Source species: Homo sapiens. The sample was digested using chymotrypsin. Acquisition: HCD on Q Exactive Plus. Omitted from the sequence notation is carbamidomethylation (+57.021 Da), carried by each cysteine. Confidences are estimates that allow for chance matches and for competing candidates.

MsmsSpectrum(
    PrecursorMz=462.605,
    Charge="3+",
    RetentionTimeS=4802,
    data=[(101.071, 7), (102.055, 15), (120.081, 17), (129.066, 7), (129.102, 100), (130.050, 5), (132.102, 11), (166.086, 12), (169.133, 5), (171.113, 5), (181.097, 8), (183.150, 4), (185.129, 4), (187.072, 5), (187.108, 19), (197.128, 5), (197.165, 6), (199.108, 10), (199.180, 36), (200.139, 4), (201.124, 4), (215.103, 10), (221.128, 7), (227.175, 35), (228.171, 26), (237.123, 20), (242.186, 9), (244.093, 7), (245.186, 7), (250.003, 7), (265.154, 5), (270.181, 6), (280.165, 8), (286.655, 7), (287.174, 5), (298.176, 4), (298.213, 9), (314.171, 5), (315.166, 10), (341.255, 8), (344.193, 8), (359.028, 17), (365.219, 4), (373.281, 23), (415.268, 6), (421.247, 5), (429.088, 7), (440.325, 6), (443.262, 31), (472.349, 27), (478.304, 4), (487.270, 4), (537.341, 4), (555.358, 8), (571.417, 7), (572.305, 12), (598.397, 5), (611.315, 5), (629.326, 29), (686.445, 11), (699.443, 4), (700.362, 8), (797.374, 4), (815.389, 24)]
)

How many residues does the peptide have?
14 residues in total.

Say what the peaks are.
132.10 (y1 +L); 245.19 (y2 +L); 373.28 (y3 +K); 472.35 (y4 +V); 571.42 (y5 +V); 686.45 (y6 +D); 200.14 (b2 +KA); 287.17 (b3 +S); 344.19 (b4 +G); 443.26 (b5 +V); 572.31 (b6 +E); 286.66 (b6²⁺); 629.33 (b7 +G); 315.17 (b7²⁺); 700.36 (b8 +A); 815.39 (b9 +D); 227.18 (y2-H2O); 611.32 (b7-H2O); 797.37 (b9-H2O); 415.27 (a5); 244.09 (int. GAD); 314.17 (int. DVV); 341.26 (int. VKL); 440.33 (int. VVKL); 102.06 (imm(E))

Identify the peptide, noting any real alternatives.
KASGVEGADVVKLL
Certainty: 0.99
Next best: nothing close